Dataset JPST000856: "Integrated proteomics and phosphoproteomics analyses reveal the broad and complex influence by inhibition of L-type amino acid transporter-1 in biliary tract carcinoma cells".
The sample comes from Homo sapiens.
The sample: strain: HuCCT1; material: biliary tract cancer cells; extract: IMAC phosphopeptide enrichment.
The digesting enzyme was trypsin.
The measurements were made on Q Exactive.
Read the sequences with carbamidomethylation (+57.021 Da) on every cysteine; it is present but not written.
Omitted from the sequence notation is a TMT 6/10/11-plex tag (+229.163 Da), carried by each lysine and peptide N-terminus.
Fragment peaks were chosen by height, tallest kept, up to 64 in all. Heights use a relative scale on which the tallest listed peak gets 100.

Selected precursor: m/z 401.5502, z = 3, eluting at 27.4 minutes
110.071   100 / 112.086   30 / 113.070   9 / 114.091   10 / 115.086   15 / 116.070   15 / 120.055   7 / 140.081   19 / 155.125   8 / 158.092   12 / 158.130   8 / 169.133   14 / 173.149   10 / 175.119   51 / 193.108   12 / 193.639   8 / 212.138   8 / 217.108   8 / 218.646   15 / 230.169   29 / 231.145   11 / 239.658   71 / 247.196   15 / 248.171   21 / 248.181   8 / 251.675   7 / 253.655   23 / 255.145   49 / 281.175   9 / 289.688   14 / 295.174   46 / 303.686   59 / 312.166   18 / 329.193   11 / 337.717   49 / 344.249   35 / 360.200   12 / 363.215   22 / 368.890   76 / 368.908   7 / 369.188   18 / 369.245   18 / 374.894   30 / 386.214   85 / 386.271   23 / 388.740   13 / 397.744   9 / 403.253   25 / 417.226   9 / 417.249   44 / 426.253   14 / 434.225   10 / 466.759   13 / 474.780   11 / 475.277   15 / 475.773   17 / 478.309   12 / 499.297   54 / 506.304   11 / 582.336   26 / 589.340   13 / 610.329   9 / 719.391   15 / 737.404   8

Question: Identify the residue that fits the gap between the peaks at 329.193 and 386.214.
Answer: A residue mass of 57.021, that of glycine (G), matches the observed gap of 57.021.

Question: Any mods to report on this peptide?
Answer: Modified: yes (phosphorylation on T3).

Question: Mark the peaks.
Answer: y1 +R at 175.119 | y3 +GP at 329.193 | y4 +G at 386.214 | y5 +L at 499.297 | b1 +R at 386.271 | b1++ at 193.639 | y1-NH3 at 158.092 | y2-NH3 at 255.145 | y3-NH3 at 312.166 | y4-NH3 at 369.188 | y6-H3PO4 at 582.336 | y7-H3PO4 at 719.391 | y7-H3PO4++ at 360.200 | b2-NH3 at 506.304 | b2-NH3++ at 253.655 | b3-H3PO4++ at 303.686 | b5-H3PO4++ at 388.740 | b6-H3PO4++ at 417.249 | prec-H3PO4+++ at 368.890 | Imm-H at 110.071 | Imm-R-NH3 at 112.086 | intact tag at 230.169

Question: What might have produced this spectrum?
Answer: RHT(ph)LGGPR (99%)